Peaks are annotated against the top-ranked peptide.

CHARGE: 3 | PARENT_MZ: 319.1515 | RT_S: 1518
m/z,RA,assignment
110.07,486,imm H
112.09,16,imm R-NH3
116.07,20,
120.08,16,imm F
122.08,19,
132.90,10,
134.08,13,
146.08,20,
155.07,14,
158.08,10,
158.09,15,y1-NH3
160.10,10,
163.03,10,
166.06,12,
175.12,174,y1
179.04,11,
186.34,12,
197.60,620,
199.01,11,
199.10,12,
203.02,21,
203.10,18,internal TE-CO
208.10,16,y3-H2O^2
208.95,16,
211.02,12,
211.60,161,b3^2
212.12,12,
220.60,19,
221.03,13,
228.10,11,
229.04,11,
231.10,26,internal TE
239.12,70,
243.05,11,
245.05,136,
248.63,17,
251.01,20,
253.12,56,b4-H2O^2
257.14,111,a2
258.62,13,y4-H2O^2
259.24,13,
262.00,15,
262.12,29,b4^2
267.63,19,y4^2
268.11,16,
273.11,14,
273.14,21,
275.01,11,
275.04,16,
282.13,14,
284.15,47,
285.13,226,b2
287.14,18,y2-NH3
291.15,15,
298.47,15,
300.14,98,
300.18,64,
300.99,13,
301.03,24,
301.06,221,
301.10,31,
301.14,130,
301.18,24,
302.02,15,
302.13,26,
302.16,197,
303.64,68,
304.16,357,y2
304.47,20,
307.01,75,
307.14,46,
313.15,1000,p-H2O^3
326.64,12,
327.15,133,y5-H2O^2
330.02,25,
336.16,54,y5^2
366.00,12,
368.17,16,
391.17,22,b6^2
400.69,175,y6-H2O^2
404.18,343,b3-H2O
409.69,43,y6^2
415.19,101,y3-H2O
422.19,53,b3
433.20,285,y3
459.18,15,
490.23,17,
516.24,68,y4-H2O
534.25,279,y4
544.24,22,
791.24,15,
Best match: HFHTEER
Match confidence: high, 99%
Modifications: none | Molecular formula: C41H58N14O13 | Calculated mass: 954.4308 Da | Mass error: +2.0 ppm | Explained intensity: 63% | Cleavages seen: 6 of 6 | Protein: Apoptosis-inducing factor 3 (AIFM3, Q96NN9) | Organism: Homo sapiens | Observed mass: 954.433 Da | Order taken from the database: none

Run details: Material from Homo sapiens was analysed. The protease used was trypsin. The fragments were produced by HCD.